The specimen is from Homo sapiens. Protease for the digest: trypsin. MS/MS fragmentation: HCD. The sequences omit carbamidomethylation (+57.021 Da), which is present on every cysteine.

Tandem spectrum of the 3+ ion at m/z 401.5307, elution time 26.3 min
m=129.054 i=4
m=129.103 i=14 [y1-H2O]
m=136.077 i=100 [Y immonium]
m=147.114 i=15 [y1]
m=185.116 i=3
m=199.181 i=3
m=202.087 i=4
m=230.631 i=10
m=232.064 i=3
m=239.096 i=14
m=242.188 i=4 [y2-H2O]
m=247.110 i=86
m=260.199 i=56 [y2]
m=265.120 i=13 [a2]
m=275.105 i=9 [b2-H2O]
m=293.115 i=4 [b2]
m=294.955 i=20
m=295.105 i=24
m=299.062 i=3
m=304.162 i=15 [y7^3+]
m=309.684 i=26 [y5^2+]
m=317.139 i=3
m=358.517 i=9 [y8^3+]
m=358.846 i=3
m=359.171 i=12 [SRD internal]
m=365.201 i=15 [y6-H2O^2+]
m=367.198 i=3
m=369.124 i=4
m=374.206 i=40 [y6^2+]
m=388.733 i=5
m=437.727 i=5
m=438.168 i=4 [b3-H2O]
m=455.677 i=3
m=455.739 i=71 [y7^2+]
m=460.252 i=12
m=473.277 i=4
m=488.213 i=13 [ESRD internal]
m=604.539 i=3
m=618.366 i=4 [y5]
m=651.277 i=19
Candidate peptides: {"EYYESRDLK": "very strong, 99%"}
Modifications: none
Elemental formula: C53H79N13O19
Error: +7.3 ppm
Backbone bonds with an ion: 6 of 8
Taxon: Homo sapiens